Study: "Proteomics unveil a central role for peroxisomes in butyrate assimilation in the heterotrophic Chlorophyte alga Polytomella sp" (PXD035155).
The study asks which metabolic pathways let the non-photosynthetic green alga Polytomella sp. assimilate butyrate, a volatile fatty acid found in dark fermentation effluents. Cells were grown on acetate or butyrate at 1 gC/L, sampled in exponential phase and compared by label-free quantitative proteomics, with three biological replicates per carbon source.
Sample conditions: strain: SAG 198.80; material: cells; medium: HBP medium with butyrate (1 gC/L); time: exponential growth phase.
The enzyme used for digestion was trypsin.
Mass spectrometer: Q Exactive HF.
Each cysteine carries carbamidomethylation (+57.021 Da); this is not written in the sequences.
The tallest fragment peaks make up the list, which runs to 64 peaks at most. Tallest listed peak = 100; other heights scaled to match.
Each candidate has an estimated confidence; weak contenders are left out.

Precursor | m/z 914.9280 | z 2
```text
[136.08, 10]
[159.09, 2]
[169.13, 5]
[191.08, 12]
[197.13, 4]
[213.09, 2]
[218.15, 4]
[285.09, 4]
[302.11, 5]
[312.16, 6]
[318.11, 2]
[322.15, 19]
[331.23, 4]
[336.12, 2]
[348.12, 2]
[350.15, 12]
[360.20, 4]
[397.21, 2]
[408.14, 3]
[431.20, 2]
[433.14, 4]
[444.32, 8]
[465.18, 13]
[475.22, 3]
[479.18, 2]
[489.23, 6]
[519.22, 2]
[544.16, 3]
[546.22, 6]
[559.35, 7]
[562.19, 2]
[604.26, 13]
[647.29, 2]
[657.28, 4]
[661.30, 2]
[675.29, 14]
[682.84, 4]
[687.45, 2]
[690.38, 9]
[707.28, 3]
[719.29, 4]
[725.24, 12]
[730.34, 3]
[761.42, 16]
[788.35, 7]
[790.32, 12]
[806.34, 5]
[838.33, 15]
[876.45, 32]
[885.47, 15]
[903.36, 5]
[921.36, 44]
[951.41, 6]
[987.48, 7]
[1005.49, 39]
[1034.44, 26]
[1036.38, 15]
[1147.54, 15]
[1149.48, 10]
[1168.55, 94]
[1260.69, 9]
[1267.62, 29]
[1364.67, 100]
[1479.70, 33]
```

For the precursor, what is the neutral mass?
By the relation M = (m/z − 1.00728) × 2, M is 1827.841 Da.

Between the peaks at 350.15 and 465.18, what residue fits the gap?
The residue mass of aspartate (D) is 115.03, which matches the gap of 115.03.

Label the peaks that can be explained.
218.15,y2
331.23,y3
444.32,y4
559.35,y5
690.38,y6
761.42,y7
876.45,y8
1005.49,y9
1168.55,y10
1267.62,y11
1364.67,y12
682.84,y12 2+
1479.70,y13
350.15,b2
465.18,b3
661.30,b5
987.48,y9-H2O
322.15,a2
169.13,internal PV-CO
197.13,internal PV
213.09,internal DP
302.11,internal WD
312.16,internal DPV
318.11,internal DAM
408.14,internal YED
431.20,internal AMDL
433.14,internal DAMD
475.22,internal DPVY
479.18,internal YEDA
489.23,internal PVYE
604.26,internal PVYED
136.08,immonium Y
159.09,immonium W

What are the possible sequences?
YWDPVYEDAMDLIAK
Probability correct: 99%
Other contenders: n/a

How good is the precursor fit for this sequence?
Calculated m/z 914.9267 implies an error of +1.4 ppm.

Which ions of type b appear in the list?
b2, b3 and b5.

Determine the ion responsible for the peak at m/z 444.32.
The annotation at m/z 444.32 is y4, which stands for the last 4 residues (LIAK), charge 1+.